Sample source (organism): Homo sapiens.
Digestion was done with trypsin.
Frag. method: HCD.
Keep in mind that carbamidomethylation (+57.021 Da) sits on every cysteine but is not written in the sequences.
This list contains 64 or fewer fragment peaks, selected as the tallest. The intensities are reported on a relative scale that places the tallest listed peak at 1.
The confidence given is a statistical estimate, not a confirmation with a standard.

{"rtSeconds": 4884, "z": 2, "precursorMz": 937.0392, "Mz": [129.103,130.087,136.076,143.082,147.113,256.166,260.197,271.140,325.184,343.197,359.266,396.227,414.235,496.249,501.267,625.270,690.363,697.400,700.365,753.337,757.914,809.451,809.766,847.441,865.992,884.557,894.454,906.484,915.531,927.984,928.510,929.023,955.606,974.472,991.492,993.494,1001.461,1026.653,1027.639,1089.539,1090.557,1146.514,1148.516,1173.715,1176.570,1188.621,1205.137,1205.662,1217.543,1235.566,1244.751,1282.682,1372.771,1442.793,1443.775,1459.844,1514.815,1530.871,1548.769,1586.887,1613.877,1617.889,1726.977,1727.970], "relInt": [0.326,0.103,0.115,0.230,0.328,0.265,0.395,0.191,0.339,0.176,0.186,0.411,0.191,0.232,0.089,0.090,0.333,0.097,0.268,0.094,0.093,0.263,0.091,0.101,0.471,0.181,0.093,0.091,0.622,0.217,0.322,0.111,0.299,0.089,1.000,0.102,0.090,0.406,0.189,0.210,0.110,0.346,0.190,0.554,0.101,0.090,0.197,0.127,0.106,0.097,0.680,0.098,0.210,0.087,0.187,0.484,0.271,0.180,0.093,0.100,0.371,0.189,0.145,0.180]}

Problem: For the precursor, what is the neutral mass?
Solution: A neutral mass of 1872.064 Da follows from (m/z − 1.00728) × 2.

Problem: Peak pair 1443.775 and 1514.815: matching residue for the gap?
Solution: Observed 71.040, residue mass 71.037, matched to alanine (A).

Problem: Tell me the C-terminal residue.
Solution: Residue: lysine (K).

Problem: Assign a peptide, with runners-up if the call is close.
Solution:
* [Carbamyl]-VLSASQAFAAQRGLAVLK, probability 0.99

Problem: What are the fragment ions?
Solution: y1 = 147.113; y2 = 260.197; y3 = 359.266; y8 = 884.557; y9 = 955.606; y10 = 1026.653; y11 = 1173.715; y12 = 1244.751; y14 = 1459.844; y15 = 1530.871; y16 = 1617.889; y16 2+ = 809.451; y17 2+ = 865.992; b1 = 143.082; b2 = 256.166; b3 = 343.197; b4 = 414.235; b5 = 501.267; b7 = 700.365; b8 = 847.441; b14 = 1443.775; b15 = 1514.815; b15 2+ = 757.914; b16 = 1613.877; b17 = 1726.977; y1-H2O = 129.103; y1-NH3 = 130.087; y14-NH3 = 1442.793; b3-H2O = 325.184; b4-H2O = 396.227; int AAQ = 271.140; b17 iso1 = 1727.970

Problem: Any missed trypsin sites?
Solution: 1, namely after R12.

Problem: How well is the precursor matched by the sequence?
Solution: Taking 937.0363 as the calculated m/z, the error equals +3.1 ppm.

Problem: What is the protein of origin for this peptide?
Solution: 1-acyl-sn-glycerol-3-phosphate acyltransferase epsilon (AGPAT5, Q9NUQ2), residues 184 to 201.